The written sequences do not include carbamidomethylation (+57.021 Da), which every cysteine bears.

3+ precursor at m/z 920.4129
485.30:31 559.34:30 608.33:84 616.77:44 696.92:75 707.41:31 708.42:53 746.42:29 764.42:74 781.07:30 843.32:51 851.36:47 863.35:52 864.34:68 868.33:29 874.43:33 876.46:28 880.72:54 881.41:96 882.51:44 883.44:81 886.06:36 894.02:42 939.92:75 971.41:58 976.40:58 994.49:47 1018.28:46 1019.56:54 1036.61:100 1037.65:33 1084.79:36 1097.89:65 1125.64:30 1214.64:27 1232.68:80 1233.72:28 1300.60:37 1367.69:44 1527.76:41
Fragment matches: 608.33 = y5; 707.41 = y6 +V; 764.42 = y7 +G; 851.36 = y8 +S; 1036.61 = y10 +QG; 1232.68 = y12 +PV; 616.77 = y12++; 696.92 = y13++ +C; 883.44 = y16++ +DEE; 939.92 = y17++ +L; 1018.28 = y19++ +GV; 1097.89 = y20++ +C; 881.41 = b8; 994.49 = b9 +L; 1367.69 = b12 +DEE; 1527.76 = b13 +C; 746.42 = y7-H2O; 559.34 = y11-H2O++; 864.34 = b8-NH3; 882.51 = b8 iso1; 1037.65 = y10 iso1; 1233.72 = y12 iso1
Candidate sequences:
  TNVSYCGVLDEECPVQGSGVNFEAK	very likely, 90%
Mods: only the fixed ones
Molecular formula: C116H179N31O43S2
Calculated monoisotopic mass: 2758.2214 Da
Backbone bonds with an ion: 11 of 24
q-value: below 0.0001
Precursor neutral mass: 2758.217 Da
Order not fixed by the main ion series: T1-Y5, G7-V8, D10-E12, P14-V15, Q16-G17, N21-K25

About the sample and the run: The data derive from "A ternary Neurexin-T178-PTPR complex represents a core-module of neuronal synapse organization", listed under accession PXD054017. Species listed for the study: Mus musculus and Rattus norvegicus. Recorded for this sample: material: brain membrane fraction; treatment: affinity purification with anti-NRX1A; method: Orbitrap Elite, CID top10. enzyme=trypsin. Expect fragment mass errors of up to 0.5 m/z.